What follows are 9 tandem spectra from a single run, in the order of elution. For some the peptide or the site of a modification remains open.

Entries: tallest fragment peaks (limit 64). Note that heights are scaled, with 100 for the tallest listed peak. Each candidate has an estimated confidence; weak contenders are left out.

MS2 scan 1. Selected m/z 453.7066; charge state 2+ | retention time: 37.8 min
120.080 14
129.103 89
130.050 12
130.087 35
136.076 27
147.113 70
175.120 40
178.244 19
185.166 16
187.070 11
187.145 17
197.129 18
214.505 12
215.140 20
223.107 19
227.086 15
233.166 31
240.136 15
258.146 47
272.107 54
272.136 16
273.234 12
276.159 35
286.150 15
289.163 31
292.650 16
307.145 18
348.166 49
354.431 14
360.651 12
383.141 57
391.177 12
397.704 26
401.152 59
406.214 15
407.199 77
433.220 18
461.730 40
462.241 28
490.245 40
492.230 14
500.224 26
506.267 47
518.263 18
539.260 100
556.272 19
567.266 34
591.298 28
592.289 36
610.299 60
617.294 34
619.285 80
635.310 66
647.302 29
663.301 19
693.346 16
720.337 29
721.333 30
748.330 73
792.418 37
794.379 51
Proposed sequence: C(pyrocam)KEVMEK
Assignment confidence: fair
Annotation: y1-H2O = 129.103; y3 = 407.199; y1 = 147.113; y5 = 635.310; b3 = 401.152; b3-H2O = 383.141; b2 = 272.107; y2-H2O = 258.146; y4 = 506.267; y1-NH3 = 130.087; y2 = 276.159; y5-H2O = 617.294; b4 = 500.224

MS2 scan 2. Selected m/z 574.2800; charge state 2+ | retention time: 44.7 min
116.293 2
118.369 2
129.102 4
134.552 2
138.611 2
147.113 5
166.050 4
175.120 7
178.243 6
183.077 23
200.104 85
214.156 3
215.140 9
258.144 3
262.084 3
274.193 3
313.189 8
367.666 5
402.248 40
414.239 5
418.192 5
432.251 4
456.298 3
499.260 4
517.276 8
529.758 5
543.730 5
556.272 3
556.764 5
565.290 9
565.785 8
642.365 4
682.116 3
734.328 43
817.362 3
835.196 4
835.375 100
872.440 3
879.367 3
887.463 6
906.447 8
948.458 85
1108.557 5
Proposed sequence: AQITC(cam)GN(deam)GGIR
Assignment confidence: firm
Calculated monoisotopic mass: 1146.5452 Da
Share of listed intensity explained: 79%
Organism: Caenorhabditis elegans
Order taken from the database: A1-Q2, C5-G6, G8-I10
Annotation: y8 = 835.375; y9 = 948.458; b2 = 200.104; y7 = 734.328; y4 = 402.248; b2-NH3 = 183.077; internal IT = 215.140; b3 = 313.189; y5 = 517.276; y1 = 175.120; y10-H2O++ = 529.758; y7++ = 367.666; y8++ = 418.192; b4 = 414.239; y8-H2O = 817.362; internal TC(cam) = 262.084

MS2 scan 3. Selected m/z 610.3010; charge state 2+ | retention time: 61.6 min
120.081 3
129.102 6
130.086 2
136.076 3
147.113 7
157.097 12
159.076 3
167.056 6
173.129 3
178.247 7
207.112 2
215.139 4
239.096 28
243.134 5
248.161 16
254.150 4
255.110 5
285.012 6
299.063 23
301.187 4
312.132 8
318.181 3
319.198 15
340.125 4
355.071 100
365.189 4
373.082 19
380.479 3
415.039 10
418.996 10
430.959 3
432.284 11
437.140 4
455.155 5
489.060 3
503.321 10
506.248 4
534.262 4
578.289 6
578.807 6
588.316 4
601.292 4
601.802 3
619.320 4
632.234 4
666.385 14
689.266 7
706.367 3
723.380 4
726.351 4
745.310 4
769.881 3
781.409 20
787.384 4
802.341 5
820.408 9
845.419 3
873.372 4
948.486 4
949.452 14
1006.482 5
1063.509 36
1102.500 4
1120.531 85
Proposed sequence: VGGN(-nh3)GADYALATK
Assignment confidence: fair
Annotation: y12 = 1120.531; y11 = 1063.509; y7 = 781.409; y2 = 248.161; y3 = 319.198; y6 = 666.385; b2 = 157.097; y4 = 432.284; y5 = 503.321; y1 = 147.113; a2 = 129.102; y10 = 1006.482; y3-H2O = 301.187; precursor-H2O++ = 601.292; Imm-Y = 136.076; y1-NH3 = 130.086

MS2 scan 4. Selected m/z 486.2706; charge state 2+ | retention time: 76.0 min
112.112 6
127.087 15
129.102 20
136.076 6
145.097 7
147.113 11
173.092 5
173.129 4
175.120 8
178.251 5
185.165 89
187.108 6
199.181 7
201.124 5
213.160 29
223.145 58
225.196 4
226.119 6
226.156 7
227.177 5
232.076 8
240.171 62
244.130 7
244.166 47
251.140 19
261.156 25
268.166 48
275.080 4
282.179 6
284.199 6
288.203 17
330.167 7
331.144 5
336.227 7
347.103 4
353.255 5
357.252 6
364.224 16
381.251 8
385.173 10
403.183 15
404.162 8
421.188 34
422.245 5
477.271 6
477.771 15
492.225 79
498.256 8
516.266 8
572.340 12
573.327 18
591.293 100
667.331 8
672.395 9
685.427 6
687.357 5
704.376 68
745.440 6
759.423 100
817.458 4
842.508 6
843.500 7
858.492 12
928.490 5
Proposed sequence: (+26)-QLIVAC(cam)NK
Assignment confidence: good
Calculated monoisotopic mass: 970.5270 Da
Share of listed intensity explained: 60%
Organism: Caenorhabditis elegans
Order taken from the database: none
Annotation: y5 = 591.293; internal IV-CO = 185.165; y4 = 492.225; y6 = 704.376; a2 = 240.171; b2 = 268.166; y3 = 421.188; internal IV = 213.160; y2 = 261.156; y1-H2O = 129.102; b2-NH3 = 251.140; b3-NH3 = 364.224; a1 = 127.087; y1 = 147.113; y3-NH3 = 404.162; b3 = 381.251; internal AC(cam) = 232.076; internal LI-CO = 199.181; y2-NH3 = 244.130; precursor-H2O++ = 477.271; internal IVA = 284.199; internal VAC(cam) = 331.144; internal LI = 227.177; a3 = 353.255; y6-NH3 = 687.357; internal C(cam)N = 275.080; y7 = 817.458

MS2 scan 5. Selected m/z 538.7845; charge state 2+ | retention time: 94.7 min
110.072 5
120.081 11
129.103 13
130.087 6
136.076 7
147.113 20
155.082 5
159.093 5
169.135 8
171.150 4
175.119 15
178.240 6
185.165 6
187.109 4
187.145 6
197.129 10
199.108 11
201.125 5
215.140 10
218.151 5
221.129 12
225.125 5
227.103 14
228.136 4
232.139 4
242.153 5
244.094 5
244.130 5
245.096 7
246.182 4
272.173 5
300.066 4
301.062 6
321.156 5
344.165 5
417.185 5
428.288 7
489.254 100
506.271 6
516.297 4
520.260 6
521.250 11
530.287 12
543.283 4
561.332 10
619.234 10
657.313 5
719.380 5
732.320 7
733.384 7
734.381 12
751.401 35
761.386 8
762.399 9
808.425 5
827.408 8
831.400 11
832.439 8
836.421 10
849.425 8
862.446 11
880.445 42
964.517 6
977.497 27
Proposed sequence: VPEW(kyn)SDLVK
Assignment confidence: good
Calculated monoisotopic mass: 1075.5550 Da
Share of listed intensity explained: 52%
Organism: Caenorhabditis elegans
Order taken from the database: S5-L7
Annotation: y8++ = 489.254; y7 = 880.445; y6 = 751.401; y8 = 977.497; y1 = 147.113; internal PE = 227.103; y1-H2O = 129.103; y6-NH3 = 734.381; internal PE-CO = 199.108; b2 = 197.129; y5 = 561.332; internal PEW(kyn)SD = 619.234; a2 = 169.135; y6-H2O = 733.384; internal PEW(kyn)SDL = 732.320; y1-NH3 = 130.087; Imm-W = 159.093; y2 = 246.182

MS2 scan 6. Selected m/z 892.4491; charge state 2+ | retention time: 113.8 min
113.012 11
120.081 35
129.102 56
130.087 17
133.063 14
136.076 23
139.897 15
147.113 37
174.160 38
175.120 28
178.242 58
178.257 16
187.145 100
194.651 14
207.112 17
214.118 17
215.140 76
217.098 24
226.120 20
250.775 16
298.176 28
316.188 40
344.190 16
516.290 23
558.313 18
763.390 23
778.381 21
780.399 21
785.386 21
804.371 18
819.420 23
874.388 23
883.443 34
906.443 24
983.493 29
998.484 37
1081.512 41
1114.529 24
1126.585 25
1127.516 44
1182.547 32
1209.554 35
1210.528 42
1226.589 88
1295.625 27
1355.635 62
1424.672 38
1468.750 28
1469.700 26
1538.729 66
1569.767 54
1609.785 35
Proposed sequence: TITLEVEASDTIENVK with a sodium ion in place of a proton (+21.982 Da); the site is not settled
Assignment confidence: good
Annotation: a2 = 187.145; y11 = 1226.589; b2 = 215.140; b14 = 1538.729; y12 = 1355.635; y1-H2O = 129.102; y14 = 1569.767; y10 = 1127.516; b10 = 1081.512; b3 = 316.188; b13 = 1424.672; y1 = 147.113; y9 = 998.484; y11-NH3 = 1209.554; precursor-H2O++ = 883.443; b11 = 1182.547; b3-H2O = 298.176; b12 = 1295.625; y14++ = 785.386; b5 = 558.313; internal NV = 214.118; y1-NH3 = 130.087

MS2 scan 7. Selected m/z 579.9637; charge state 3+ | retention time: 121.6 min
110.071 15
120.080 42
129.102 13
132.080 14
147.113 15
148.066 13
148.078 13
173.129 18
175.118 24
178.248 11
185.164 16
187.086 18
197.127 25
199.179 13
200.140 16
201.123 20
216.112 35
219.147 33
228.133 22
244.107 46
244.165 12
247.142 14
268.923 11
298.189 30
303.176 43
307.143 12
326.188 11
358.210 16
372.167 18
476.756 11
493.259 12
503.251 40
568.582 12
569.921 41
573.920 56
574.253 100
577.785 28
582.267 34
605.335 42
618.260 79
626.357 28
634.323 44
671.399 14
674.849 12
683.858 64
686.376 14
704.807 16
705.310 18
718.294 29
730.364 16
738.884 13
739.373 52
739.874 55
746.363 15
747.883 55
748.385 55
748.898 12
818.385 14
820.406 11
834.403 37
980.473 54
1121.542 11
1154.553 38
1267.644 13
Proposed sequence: GWQVISDTGTSLIGGPK, carrying a sodium ion in place of a proton (+21.982 Da) at an undetermined site
Assignment confidence: good
Organism: Caenorhabditis elegans
Annotation: y14++ = 683.858; y15++ = 747.883; y15++ M+1 = 748.385; y15-NH3++ M+1 = 739.874; y15-NH3++ = 739.373; b2 = 244.107; y13++ = 634.323; y12 = 1154.553; a2 = 216.112; y12++ = 577.785; internal IGG = 228.133; b3 = 372.167; y4 = 358.210; y1 = 147.113; y7 = 671.399; y1-H2O = 129.102; y15-H2O++ = 738.884; y13 = 1267.644; y2 = 244.165; y14-H2O++ = 674.849

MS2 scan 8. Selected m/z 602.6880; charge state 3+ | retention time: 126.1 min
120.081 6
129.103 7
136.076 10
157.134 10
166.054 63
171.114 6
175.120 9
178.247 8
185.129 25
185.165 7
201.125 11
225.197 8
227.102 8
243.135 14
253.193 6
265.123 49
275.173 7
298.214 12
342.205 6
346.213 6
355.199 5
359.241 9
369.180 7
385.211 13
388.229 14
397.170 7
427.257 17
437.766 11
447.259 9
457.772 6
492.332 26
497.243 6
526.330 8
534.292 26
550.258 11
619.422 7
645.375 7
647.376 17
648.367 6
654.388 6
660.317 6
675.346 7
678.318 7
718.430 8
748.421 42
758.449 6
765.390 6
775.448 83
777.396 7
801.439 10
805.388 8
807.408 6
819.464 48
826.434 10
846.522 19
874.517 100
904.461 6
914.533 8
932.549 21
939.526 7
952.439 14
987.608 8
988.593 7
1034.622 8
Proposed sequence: (+26)-RVPLPEGVIATISTAQK
Assignment confidence: fair
Annotation: b8 = 874.517; b7 = 775.448; y8 = 819.464; y7 = 748.421; b4 = 492.332; y5 = 534.292; internal IA = 185.129; y9 = 932.549; a8 = 846.522; y6 = 647.376; b7++ = 388.229; b8++ = 437.766; internal IS = 201.125; internal IA-CO = 157.134; y4 = 447.259; internal PE = 227.102; y9-H2O = 914.533; b9 = 987.608; b6 = 718.430; y1-H2O = 129.103; y2 = 275.173; y3 = 346.213; y9-H2O++ = 457.772

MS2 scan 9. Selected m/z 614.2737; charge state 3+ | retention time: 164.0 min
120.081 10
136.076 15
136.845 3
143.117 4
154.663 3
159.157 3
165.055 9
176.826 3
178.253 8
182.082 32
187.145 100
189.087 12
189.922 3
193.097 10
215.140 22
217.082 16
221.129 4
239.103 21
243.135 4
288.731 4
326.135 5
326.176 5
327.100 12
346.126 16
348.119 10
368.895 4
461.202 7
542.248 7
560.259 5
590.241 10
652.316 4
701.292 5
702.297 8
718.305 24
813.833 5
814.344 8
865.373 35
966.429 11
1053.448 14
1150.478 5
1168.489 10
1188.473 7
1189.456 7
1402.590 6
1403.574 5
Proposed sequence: TISEELDSTFQELSGY and a sodium ion in place of a proton (+21.982 Da), position not fixed by the fragments
Assignment confidence: good
Organism: Caenorhabditis elegans
Annotation: a2 = 187.145; y7 = 865.373; y1 = 182.082; y6 = 718.305; b2 = 215.140; y2 = 239.103; internal SEE = 346.126; internal SE = 217.082; Imm-Y = 136.076; y9 = 1053.448; internal ST = 189.087; y8 = 966.429; Imm-F = 120.081; y5 = 590.241; y10 = 1168.489; b5-H2O = 542.248; b12 = 1402.590; b5 = 560.259; y3 = 326.135; y10-H2O = 1150.478; internal EL = 243.135

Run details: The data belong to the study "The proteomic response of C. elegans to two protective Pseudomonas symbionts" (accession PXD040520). The biological material was derived from Caenorhabditis elegans. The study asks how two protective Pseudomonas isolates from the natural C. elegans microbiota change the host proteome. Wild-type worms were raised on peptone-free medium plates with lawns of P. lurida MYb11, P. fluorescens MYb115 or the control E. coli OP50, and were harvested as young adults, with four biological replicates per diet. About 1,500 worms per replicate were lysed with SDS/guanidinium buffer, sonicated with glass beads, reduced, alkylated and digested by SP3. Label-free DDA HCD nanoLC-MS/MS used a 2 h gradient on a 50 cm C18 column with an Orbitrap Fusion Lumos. Sample details: material: whole body; genotype: wild type; treatment: Escherichia coli OP50 (control); time: 12 h post L4 (young adult); medium: peptone-free medium plates. The protease here was trypsin. Instrument and fragmentation method: Orbitrap Fusion Lumos, HCD.